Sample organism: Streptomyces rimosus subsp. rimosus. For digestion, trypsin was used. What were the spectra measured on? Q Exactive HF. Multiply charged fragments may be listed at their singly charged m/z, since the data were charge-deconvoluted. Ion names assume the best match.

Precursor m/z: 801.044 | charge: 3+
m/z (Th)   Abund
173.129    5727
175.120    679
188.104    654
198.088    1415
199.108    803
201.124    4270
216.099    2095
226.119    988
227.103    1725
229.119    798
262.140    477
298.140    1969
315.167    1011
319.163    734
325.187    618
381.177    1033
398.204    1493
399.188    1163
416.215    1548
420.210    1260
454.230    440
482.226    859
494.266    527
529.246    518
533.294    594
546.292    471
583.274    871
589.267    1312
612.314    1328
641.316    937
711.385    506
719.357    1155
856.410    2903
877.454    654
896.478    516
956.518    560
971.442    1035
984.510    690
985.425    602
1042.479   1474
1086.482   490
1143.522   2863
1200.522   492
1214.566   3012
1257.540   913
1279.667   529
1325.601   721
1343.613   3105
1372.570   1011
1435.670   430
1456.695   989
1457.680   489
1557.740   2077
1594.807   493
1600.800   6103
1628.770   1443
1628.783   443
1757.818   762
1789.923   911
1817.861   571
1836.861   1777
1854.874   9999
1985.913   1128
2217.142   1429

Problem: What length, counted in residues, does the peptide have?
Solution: Length: 23 residues.

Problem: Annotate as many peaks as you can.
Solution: y2 +DK 262.140 | y3 +G 319.163 | y4 +T 420.210 | y5 +I 533.294 | y7 +GE 719.357 | y8 +H 856.410 | y9 +D 971.442 | y10 +A 1042.479 | y11 +T 1143.522 | y12 +A 1214.566 | y13 +E 1343.613 | y14 +L 1456.695 | y15 +T 1557.740 | y16 +A 1628.783 | y17 +E 1757.818 | y18 +P 1854.874 | y19 +M 1985.913 | b2 +TV 201.124 | b3 +N 315.167 | b4 +T 416.215 | y13-H2O 1325.601 | y18-H2O 1836.861 | b3-NH3 298.140 | b4-H2O 398.204 | b4-NH3 399.188 | b5-H2O 529.246 | a2 173.129 | int(NT-CO) 188.104 | int(NT-H2O) 198.088 | int(PE-CO) 199.108 | int(NT) 216.099 | int(PE) 227.103 | int(PEATLE) 641.316

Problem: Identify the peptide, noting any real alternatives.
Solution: {"TVNTMPEATLEATADHGEITGDK": "near certain"}

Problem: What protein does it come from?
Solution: Transaldolase (tal2, A0ABY3ZE15), residues 290 to 312.